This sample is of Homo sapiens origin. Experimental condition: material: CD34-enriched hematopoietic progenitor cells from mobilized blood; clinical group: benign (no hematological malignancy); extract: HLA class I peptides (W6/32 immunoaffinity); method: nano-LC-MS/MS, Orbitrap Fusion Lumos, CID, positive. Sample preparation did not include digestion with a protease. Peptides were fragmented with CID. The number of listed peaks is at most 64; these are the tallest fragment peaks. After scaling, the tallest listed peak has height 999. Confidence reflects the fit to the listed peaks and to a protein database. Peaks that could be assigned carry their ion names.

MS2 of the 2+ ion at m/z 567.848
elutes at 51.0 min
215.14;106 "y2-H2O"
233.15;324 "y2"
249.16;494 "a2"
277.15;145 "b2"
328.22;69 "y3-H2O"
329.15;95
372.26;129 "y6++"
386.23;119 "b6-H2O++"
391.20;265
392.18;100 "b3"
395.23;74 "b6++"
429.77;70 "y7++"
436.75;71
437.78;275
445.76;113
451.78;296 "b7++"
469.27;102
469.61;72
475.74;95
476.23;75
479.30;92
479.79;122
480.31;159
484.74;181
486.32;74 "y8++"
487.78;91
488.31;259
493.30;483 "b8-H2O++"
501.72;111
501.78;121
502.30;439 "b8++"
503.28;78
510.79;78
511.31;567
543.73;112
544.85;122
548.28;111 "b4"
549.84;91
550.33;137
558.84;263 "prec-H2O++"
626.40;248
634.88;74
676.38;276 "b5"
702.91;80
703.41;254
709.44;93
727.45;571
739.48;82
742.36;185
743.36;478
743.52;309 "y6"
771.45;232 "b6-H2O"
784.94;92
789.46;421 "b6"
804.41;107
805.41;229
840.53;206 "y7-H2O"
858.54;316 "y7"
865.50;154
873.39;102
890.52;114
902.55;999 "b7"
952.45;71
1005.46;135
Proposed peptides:
* YLDRKLLTL | 0.99
Bonds covered: 8 of 8; Protein: Tyrosine-protein kinase SYK (SYK, P43405); Taxon: Homo sapiens